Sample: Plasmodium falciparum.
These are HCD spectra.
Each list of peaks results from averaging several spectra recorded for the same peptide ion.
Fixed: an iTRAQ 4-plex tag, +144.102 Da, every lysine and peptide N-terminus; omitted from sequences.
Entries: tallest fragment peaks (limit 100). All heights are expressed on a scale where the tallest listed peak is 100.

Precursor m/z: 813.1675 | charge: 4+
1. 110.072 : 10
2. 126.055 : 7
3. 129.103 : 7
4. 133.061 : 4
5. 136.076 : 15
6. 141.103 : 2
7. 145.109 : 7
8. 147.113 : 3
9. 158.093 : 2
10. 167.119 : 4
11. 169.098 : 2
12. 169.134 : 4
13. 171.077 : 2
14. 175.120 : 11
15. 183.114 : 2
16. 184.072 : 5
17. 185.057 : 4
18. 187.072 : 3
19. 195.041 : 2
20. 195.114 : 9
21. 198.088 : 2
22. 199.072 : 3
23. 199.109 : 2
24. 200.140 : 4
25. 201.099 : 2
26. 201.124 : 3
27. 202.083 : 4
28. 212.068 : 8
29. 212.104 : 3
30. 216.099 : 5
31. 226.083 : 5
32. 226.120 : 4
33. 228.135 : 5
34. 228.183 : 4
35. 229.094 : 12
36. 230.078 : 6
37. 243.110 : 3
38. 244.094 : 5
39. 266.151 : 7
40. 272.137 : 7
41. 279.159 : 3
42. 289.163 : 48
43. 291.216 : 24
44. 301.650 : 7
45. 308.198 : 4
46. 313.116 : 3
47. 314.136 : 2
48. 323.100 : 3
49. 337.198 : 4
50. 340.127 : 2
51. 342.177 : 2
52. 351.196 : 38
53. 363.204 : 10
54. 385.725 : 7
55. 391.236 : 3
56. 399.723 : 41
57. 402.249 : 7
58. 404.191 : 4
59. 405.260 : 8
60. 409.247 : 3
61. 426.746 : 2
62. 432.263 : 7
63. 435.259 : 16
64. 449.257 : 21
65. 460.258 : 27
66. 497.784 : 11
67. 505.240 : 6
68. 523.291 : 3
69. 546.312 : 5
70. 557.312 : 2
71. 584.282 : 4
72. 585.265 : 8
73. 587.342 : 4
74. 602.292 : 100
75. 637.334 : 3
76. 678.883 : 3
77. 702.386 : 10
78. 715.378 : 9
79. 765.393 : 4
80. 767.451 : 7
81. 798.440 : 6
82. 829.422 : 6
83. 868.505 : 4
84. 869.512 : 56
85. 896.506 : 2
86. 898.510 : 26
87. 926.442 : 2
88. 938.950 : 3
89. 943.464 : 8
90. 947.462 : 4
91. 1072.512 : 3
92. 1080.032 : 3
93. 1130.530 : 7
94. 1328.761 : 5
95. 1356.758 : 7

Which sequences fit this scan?
  RGTQNPVPPPPAPPLTNNQGENNIPTDNR: very high, 99%

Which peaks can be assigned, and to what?
175.120 is y(1), 289.163 is y(2), 404.191 is y(3), 505.240 is y(4), 602.292 is y(5), 301.650 is y(5)^2, 715.378 is y(6), 829.422 is y(7), 943.464 is y(8), 1072.512 is y(9), 947.462 is y(17)^2, 1080.032 is y(20)^2, 587.342 is b(4), 351.196 is b(5)^2, 798.440 is b(6), 399.723 is b(6)^2, 449.257 is b(7)^2, 497.784 is b(8)^2, 546.312 is b(9)^2, 1356.758 is b(12), 678.883 is b(12)^2, 158.093 is y(1)-NH3, 272.137 is y(2)-NH3, 584.282 is y(5)-H2O, 585.265 is y(5)-NH3, 926.442 is y(8)-NH3, 938.950 is y(17)-NH3^2, 1328.761 is a(12), 141.103 is int. PA-CO, 167.119 is int. PP-CO, 169.098 is int. PA, 187.072 is int. GE, 195.114 is int. PP, 198.088 is int. TN-H2O, 199.109 is int. PT, 200.140 is int. NI-CO, 201.099 is int. NN-CO, 202.083 is int. DN-CO, 212.104 is int. NP, 216.099 is int. TN, 226.083 is int. EN-H2O, 228.135 is int. NI, 229.094 is int. NN, 230.078 is int. DN, 243.110 is int. QN, 244.094 is int. EN, 266.151 is int. PPA, 308.198 is int. PPL, 314.136 is int. PTD, 342.177 is int. NNI, 363.204 is int. PPPA, 391.236 is int. PVPP, 409.247 is int. PPLT, 460.258 is int. PPPPA, 523.291 is int. PPLTN, 557.312 is int. PPPPAP, 637.334 is int. PPLTNN, 145.109 is cleaved tag

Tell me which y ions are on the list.
y1, y2, y3, y4, y5, y6, y7, y8, y9, y17 and y20.

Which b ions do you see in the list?
b4, b5, b6, b7, b8, b9 and b12.